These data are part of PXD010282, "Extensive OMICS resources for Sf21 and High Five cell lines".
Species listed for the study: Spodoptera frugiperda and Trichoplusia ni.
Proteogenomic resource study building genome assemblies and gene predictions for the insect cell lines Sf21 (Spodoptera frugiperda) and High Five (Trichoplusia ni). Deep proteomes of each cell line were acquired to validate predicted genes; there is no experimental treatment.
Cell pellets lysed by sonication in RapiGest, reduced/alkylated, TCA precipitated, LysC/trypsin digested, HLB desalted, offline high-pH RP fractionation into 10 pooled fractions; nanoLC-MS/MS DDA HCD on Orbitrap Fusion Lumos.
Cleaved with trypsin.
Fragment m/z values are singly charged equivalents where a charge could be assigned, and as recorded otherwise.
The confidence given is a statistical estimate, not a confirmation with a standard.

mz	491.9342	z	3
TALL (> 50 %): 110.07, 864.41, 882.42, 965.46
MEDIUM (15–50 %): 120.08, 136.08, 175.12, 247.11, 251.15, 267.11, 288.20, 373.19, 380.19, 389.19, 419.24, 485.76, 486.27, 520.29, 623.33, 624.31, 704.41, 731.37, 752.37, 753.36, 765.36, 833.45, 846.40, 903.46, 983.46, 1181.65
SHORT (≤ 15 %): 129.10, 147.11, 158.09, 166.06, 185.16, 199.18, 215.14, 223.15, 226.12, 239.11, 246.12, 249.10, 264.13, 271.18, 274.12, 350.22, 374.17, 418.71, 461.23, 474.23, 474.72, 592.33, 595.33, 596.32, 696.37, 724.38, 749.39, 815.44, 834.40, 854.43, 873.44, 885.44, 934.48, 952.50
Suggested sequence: QYVLHELATMLR (prob. 0.99)
Modifications: none
Calculated monoisotopic mass: 1472.7810 Da
Mass error: -0.1 ppm
Bonds covered: 7 of 11
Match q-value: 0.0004
Explained peaks:
175.12	y1
288.20	y2
419.24	y3
520.29	y4
704.41	y6
833.45	y7
485.76	y8++
158.09	y1-NH3
271.18	y2-NH3
815.44	y7-H2O
952.50	y8-H2O
274.12	b2-H2O
373.19	b3-H2O
374.17	b3-NH3
486.27	b4-H2O
623.33	b5-H2O
624.31	b5-NH3
752.37	b6-H2O
753.36	b6-NH3
264.13	a2
223.15	int(LH-CO)
239.11	int(HE-CO)
249.10	int(HE-H2O)
251.15	int(LH)
267.11	int(HE)
350.22	int(VLH)
380.19	int(LHE)
110.07	imm(H)
136.08	imm(Y)